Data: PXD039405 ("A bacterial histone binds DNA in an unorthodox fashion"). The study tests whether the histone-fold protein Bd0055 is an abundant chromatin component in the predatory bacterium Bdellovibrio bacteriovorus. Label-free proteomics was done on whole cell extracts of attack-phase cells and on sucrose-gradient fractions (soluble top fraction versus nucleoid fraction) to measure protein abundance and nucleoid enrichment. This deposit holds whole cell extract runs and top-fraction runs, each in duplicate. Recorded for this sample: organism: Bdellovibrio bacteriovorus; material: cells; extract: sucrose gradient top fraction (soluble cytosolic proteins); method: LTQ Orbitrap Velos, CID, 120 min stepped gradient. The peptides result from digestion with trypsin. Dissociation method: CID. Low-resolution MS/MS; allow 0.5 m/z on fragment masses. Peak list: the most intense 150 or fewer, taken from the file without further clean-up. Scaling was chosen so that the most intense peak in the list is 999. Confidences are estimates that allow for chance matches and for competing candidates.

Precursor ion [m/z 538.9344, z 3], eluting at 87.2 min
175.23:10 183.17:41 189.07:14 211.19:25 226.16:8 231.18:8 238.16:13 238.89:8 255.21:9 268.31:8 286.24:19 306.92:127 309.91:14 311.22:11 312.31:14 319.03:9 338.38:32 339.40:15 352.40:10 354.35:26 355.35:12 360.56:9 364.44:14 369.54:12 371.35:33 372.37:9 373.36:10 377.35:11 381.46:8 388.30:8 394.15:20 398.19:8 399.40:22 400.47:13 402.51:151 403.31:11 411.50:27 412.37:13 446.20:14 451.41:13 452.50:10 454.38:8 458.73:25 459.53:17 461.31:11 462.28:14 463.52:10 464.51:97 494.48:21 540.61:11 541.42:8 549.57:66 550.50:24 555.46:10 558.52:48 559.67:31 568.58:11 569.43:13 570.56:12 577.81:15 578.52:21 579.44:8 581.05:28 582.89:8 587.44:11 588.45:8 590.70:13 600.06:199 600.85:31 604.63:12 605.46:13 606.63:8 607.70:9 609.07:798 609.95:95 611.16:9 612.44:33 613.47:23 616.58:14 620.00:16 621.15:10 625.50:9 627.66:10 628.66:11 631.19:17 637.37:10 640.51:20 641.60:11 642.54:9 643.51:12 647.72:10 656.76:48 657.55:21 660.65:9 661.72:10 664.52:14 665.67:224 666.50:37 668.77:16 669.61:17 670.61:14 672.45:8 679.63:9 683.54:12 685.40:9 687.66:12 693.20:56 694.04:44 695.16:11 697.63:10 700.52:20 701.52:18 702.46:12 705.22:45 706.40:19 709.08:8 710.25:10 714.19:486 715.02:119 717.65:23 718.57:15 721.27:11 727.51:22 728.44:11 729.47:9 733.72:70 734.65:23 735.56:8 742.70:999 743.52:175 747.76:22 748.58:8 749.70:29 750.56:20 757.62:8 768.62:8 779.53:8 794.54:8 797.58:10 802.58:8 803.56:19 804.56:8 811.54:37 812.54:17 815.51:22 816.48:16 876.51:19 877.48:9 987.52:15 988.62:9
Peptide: MGPITQFIDHHYR
Confidence: 0.99
Mods: none; Molecular formula: C73H107N21O19S; Bonds covered: 8 of 12; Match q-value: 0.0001; Precursor neutral mass: 1613.781 Da; Residues whose order the peaks leave open: F7-I8, H10-R13
Fragment ions: 612.44 -> y4+, 306.92 -> y4++, 727.51 -> y5+, 494.48 -> y7++, 558.52 -> y8++, 609.07 -> y9++, 665.67 -> y10++, 714.19 -> y11++, 742.70 -> y12++, 399.40 -> b4+, 600.06 -> y9-H2O++, 728.44 -> y5+ M+1